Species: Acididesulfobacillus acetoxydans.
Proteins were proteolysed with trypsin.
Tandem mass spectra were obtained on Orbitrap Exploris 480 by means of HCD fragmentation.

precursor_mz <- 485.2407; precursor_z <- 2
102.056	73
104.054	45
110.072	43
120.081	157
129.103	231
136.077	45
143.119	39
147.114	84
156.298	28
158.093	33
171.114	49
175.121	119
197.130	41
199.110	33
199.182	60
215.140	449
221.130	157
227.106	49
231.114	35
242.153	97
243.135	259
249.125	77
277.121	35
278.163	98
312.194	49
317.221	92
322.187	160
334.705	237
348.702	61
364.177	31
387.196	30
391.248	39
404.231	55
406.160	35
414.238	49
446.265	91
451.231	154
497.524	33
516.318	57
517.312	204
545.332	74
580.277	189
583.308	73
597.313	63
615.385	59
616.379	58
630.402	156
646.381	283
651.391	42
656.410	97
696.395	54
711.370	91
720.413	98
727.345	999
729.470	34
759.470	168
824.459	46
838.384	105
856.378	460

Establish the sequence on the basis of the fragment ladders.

Since the precursor at m/z 485.2407 has charge 2+, its neutral mass is 968.467 Da.

From the C-terminus, the y series, with water plus one proton (19.018) as its origin:
y1 175.121: +156.103 = R
y2 322.187: +147.066 = F
y3 451.231: +129.044 = E
y4 580.277: +129.046 = E
y5 727.345: +147.068 = F
y6 856.378: +129.033 = E
MH+ exceeds the last y ion by 113.10, corresponding to L/I

The matching sequence is IEFEEFR, which has a calculated mass of 968.460 Da. Note that the steps do not separate L from I.

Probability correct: 99%
Fragment assignments: [(175.121, "y1"), (322.187, "y2"), (451.231, "y3"), (580.277, "y4"), (727.345, "y5"), (364.177, "y5++"), (856.378, "y6"), (243.135, "b2"), (158.093, "y1-NH3"), (838.384, "y6-H2O"), (215.140, "a2"), (249.125, "int. EF-CO"), (277.121, "int. EF"), (406.160, "int. EFE"), (102.056, "E immonium"), (120.081, "F immonium")]
Probably co-isolated: PEKEVILTVEGLK [z=3] - y1 147.114, b2 227.106, y3 317.221, y4 446.265, y5 545.332, b5 583.308, y6 646.381, b6 696.395, y7 759.470